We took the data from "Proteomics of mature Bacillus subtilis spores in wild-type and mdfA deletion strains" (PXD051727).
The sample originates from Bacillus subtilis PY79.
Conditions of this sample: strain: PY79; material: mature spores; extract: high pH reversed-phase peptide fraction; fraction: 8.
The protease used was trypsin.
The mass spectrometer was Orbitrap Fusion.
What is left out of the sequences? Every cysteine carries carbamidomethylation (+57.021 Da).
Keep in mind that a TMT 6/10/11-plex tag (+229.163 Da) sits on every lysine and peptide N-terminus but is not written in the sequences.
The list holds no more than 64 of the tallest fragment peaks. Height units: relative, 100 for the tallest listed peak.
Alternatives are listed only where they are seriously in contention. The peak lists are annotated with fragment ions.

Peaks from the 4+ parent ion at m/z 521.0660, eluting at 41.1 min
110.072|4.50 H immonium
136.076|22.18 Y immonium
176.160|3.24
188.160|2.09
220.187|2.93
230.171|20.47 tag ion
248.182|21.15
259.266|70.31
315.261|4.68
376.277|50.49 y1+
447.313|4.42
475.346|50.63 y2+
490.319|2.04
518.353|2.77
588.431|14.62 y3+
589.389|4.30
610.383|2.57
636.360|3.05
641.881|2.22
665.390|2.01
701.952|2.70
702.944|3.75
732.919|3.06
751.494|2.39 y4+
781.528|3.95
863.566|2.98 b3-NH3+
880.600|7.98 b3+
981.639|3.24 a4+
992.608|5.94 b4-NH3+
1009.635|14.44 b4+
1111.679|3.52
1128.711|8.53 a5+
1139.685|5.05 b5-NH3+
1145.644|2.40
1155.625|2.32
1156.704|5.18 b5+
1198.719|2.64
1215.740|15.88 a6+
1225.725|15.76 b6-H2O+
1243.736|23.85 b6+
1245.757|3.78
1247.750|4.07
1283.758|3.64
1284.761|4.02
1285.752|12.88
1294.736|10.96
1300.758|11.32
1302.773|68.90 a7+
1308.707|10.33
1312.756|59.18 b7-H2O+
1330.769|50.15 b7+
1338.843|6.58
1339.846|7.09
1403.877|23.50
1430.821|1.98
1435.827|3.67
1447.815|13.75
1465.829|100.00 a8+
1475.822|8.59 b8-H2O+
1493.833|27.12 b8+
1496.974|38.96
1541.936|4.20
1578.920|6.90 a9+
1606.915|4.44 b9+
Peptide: RKHEFSSYLVK
P(correct): 99%
Matched intensity: 66%
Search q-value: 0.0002
Order taken from the database: R1-H3